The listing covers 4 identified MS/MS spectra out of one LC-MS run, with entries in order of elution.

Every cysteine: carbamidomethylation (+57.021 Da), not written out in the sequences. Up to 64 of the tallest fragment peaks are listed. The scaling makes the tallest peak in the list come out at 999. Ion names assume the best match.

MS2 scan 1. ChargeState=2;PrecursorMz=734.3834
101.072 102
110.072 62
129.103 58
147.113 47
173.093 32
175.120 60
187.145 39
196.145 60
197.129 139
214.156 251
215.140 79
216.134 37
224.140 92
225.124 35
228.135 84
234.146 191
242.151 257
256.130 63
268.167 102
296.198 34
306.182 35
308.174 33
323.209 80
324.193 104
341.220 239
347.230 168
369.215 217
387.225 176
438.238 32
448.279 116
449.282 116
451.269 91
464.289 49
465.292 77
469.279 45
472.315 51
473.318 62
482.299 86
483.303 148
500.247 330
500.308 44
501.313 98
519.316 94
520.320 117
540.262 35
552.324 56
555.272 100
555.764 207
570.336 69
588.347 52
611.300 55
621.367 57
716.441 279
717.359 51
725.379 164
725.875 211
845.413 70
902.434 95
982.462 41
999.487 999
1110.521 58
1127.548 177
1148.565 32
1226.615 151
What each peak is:
y1 +R 175.120
y4 +MYA 540.262
y5 +A 611.300
y7 +PH 845.413
y8 +G 902.434
y9 +P 999.487
y9 2+ 500.247
y10 +Q 1127.548
y11 +V 1226.615
b2 +QL 242.151
b3 +V 341.220
b4 +Q 469.279
y9-NH3 982.462
y10-NH3 1110.521
y10-NH3 2+ 555.764
b2-H2O 224.140
b2-NH3 225.124
b3-H2O 323.209
b3-NH3 324.193
b4-H2O 451.269
a1 101.072
a2 214.156
prec-H2O 2+ 725.379
prec-NH3 2+ 725.875
internal-VQ 228.135
H immonium 110.072
Candidates:
- QLVQPGPHAMYAR (secure)
Taxon: Homo sapiens

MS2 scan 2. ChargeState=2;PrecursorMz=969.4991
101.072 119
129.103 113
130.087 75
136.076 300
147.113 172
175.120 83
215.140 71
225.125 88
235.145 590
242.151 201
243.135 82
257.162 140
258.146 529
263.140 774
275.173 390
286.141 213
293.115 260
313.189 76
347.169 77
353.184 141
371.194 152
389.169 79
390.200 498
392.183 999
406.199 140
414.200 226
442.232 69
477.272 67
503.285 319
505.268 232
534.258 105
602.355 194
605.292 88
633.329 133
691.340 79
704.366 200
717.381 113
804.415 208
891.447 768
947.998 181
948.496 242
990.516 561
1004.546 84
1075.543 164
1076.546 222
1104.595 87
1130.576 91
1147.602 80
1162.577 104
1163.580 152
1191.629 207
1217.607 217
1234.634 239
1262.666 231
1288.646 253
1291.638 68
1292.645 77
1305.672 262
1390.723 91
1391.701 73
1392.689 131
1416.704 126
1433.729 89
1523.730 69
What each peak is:
y1 +K 147.113
y2 +Q 275.173
y3 +D 390.200
y4 +I 503.285
y5 +V 602.355
y6 +D 717.381
y7 +S 804.415
y8 +S 891.447
y9 +V 990.516
y10 +R(cit) 1147.602
y11 +S 1234.634
y12 +A 1305.672
y13 +Q 1433.729
b2 +VY 263.140
b3 +E 392.183
b4 +L 505.268
b5 +Q 633.329
b6 +A 704.366
y1-H2O 129.103
y1-NH3 130.087
y2-H2O 257.162
y2-NH3 258.146
y10-NH3 1130.576
y11-NH3 1217.607
y12-NH3 1288.646
y13-NH3 1416.704
a2 235.145
a4 477.272
internal-EL-CO 215.140
internal-EL-H2O 225.125
internal-LQ 242.151
internal-EL 243.135
internal-YE 293.115
internal-LQA 313.189
internal-ELQ-H2O 353.184
internal-ELQ 371.194
internal-VSSD 389.169
internal-YEL 406.199
internal-ELQA 442.232
internal-YELQ 534.258
Q immonium 101.072
Y immonium 136.076
Candidates:
- VYELQASR(cit)VSSDVIDQK (secure)
Taxon: Homo sapiens

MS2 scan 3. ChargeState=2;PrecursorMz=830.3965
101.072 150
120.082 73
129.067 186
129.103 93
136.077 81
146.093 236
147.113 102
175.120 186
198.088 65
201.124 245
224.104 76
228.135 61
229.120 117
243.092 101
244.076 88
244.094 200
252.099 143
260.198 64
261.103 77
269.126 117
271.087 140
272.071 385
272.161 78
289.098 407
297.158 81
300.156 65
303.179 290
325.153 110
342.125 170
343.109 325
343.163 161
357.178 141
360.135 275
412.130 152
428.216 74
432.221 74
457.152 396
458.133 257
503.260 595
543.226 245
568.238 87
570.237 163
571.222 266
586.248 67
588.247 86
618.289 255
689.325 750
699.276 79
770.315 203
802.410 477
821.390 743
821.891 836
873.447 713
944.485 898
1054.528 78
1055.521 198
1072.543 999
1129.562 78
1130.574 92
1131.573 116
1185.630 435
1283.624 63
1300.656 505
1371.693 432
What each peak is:
y1 +R 175.120
y2 +Q 303.179
y3 +E 432.221
y4 +A 503.260
y5 +D 618.289
y6 +A 689.325
y7 +I 802.410
y8 +A 873.447
y9 +A 944.485
y10 +Q 1072.543
y11 +L 1185.630
y12 +N(deam) 1300.656
y13 +A 1371.693
b2 +QC 289.098
b3 +A 360.135
b5 +N(deam)L 588.247
y10-H2O 1054.528
y10-NH3 1055.521
y12-NH3 1283.624
b2-H2O 271.087
b2-NH3 272.071
b3-H2O 342.125
b3-NH3 343.109
b4-H2O 457.152
b4-NH3 458.133
b5-H2O 570.237
b5-NH3 571.222
b6-NH3 699.276
b7-NH3 770.315
a1 101.072
a2 261.103
prec-H2O 2+ 821.390
internal-N(deam)L-CO 201.124
internal-N(deam)L 229.120
internal-AN(deam)L 300.156
internal-N(deam)LQ 357.178
internal-AN(deam)LQ 428.216
prec-H2O 2+ M+1 821.891
Candidates:
- QCAN(deam)LQAAIADAEQR (secure)

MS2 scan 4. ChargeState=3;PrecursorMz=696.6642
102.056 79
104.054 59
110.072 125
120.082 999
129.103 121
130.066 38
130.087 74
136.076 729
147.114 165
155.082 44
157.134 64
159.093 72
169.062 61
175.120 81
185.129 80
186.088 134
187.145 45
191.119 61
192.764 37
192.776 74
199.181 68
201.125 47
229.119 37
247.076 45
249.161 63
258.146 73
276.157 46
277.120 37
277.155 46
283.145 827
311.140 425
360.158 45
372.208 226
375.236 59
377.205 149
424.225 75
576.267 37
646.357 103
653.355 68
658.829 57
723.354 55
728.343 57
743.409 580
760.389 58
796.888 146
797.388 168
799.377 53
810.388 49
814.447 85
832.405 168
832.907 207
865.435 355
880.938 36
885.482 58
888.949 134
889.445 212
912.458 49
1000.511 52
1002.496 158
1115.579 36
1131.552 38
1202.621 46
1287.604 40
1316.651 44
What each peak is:
y1 +K 147.114
y2 +E 276.157
y3 +T 377.205
y5 +YI 653.355
y7 +PD 865.435
y8 +H 1002.496
y9 +L 1115.579
y10 +S 1202.621
y11 +N 1316.651
y11 2+ 658.829
y12 2+ +E 723.354
y13 2+ +F 796.888
y14 2+ +A 832.405
y15 2+ +L 888.949
b2 +FY 311.140
b3 +L 424.225
b13 2+ 799.377
y1-H2O 129.103
y1-NH3 130.087
y2-H2O 258.146
a2 283.145
internal-LA-CO 157.134
internal-LA 185.129
internal-SL 201.125
internal-YL-CO 249.161
internal-FE 277.120
internal-YL 277.155
E immonium 102.056
H immonium 110.072
F immonium 120.082
Y immonium 136.076
y13 2+ M+1 797.388
y14 2+ M+1 832.907
y15 2+ M+1 889.445
Candidates:
- FYLAFENSLHPDYITEK isolated at M+1 (probable)

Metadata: Biological source: Homo sapiens. Experimental condition: material: saliva; clinical group: healthy; fraction: 2. The peptides come from proteins digested with trypsin. Dissociation method: HCD.